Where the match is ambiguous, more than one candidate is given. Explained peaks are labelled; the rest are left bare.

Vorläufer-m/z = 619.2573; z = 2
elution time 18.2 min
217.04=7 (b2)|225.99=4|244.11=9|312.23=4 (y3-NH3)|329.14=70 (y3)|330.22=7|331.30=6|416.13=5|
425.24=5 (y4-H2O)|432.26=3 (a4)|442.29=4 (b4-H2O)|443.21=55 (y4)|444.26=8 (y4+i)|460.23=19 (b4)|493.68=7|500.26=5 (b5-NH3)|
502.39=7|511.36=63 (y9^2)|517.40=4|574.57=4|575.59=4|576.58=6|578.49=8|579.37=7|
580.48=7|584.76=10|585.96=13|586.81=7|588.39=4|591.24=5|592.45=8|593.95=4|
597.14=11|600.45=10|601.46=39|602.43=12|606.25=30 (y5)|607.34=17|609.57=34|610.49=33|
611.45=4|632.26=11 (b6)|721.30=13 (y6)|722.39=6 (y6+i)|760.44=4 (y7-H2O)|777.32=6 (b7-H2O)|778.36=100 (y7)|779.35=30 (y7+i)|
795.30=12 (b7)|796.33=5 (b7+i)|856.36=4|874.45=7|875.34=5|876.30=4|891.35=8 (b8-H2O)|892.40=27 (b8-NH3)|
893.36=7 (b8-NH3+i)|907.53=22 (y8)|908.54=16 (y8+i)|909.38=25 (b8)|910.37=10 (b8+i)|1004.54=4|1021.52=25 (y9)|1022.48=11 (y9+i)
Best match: SENEGDYNPGR
Confidence in the match: 99%
PTMs: none | Chemical formula: C49H72N16O22 | Precursor error: -0.5 ppm | Matched intensity: 66%

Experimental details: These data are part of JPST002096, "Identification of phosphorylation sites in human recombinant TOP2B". The sample material stems from Homo sapiens. Sample details: strain: HEK293 (protein source); material: recombinant deubiquitinated TOP2B protein, gel band; method: nano C18 LC-MS/MS, LTQ-Orbitrap Velos Pro, CID top-10. Cleavage enzyme: trypsin. The technique used to fragment the peptides was CID. The fragment scans are low resolution (about ±0.5 m/z).